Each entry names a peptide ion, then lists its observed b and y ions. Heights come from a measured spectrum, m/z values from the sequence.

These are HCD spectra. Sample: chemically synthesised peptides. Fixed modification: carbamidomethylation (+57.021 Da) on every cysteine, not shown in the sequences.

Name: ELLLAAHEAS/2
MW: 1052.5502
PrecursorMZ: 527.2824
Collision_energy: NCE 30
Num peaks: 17
106.050 11 y(1)
177.087 3 y(2)
243.134 88 b(2)
306.130 2 y(3)
349.677 9 y(7)^2
356.218 28 b(3)
406.219 5 y(8)^2
443.188 36 y(4)
469.302 3 b(4)
514.226 39 y(5)
585.263 100 y(6)
698.347 70 y(7)
748.435 1 b(7)
811.431 44 y(8)
877.478 2 b(8)
924.515 1 y(9)
948.515 2 b(9)

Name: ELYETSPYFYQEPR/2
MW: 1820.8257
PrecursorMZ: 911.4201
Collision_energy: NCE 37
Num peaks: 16
175.119 17 y(1)
243.134 48 b(2)
272.172 97 y(2)
401.214 7 y(3)
406.197 9 b(3)
529.273 14 y(4)
535.240 3 b(4)
550.264 4 y(8)^2
692.336 26 y(5)
839.405 24 y(6)
1002.468 16 y(7)
1099.521 100 y(8)
1186.553 37 y(9)
1287.600 35 y(10)
1416.643 16 y(11)
1579.706 6 y(12)

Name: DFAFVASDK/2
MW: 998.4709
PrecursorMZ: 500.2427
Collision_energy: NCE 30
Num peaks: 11
147.113 6 y(1)
262.140 9 y(2)
263.103 65 b(2)
333.676 1 y(6)^2
334.140 30 b(3)
349.172 20 y(3)
420.209 34 y(4)
481.208 3 b(4)
519.277 39 y(5)
666.346 62 y(6)
737.383 100 y(7)

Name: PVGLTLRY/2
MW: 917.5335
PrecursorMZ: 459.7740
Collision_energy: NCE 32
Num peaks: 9
197.128 16 b(2)
254.150 9 b(3)
338.182 2 y(2)
367.234 2 b(4)
451.266 3 y(3)
552.314 13 y(4)
665.398 5 y(5)
722.420 100 y(6)
821.488 38 y(7)

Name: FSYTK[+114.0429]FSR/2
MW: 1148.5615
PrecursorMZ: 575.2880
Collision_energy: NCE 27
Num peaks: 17
175.119 10 y(1)
235.108 40 b(2)
262.151 18 y(2)
326.182 2 y(4)^2
376.706 15 y(5)^2
398.171 5 b(3)
409.219 41 y(3)
458.238 86 y(6)^2
499.219 7 b(4)
501.754 29 y(7)^2
651.357 53 y(4)
741.357 7 b(5)
752.405 97 y(5)
888.425 6 b(6)
915.468 100 y(6)
975.457 2 b(7)
1002.500 59 y(7)

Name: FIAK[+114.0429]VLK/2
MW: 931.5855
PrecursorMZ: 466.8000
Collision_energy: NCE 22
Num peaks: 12
147.113 13 y(1)
260.197 6 y(2)
261.160 32 b(2)
332.197 3 b(3)
336.724 1 y(5)^2
359.265 4 y(3)
393.266 3 y(6)^2
574.335 2 b(4)
601.403 8 y(4)
672.440 100 y(5)
785.524 7 y(6)
786.487 12 b(6)

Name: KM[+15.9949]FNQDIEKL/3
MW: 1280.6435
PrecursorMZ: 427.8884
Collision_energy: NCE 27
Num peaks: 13
132.102 53 y(1)
251.665 8 y(4)^2
260.197 79 y(2)
269.128 21 b(4)^2
276.138 28 b(2)
333.157 10 b(5)^2
389.239 100 y(3)
390.671 7 b(6)^2
423.206 31 b(3)
502.324 90 y(4)
537.249 35 b(4)
617.350 72 y(5)
780.334 39 b(6)

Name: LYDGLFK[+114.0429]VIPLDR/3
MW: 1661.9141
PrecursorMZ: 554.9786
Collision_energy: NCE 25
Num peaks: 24
175.119 3 y(1)
250.645 14 y(4)^2
277.155 6 b(2)
307.187 3 y(5)^2
392.182 3 b(3)
403.230 2 y(3)
449.203 2 b(4)
476.250 2 b(7)^2
477.790 3 y(7)^2
500.283 100 y(4)
525.785 4 b(8)^2
551.324 5 y(8)^2
562.287 4 b(5)
582.327 2 b(9)^2
613.367 13 y(5)
636.377 2 y(10)^2
693.891 10 y(11)^2
709.356 4 b(6)
712.435 8 y(6)
775.422 5 y(12)^2
951.493 3 b(7)
954.573 1 y(7)
1050.562 14 b(8)
1163.646 2 b(9)

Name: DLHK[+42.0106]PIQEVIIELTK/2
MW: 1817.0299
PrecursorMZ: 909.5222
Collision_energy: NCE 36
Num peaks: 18
147.113 9 y(1)
248.160 23 y(2)
361.245 16 y(3)
366.177 100 b(3)
437.743 13 b(7)^2
490.287 17 y(4)
502.264 25 b(8)^2
536.283 54 b(4)
551.798 9 b(9)^2
603.371 22 y(5)
716.455 5 y(6)
815.524 6 y(7)
874.478 15 b(7)
944.566 6 y(8)
1003.521 26 b(8)
1102.589 25 b(9)
1215.673 17 b(10)
1282.762 43 y(11)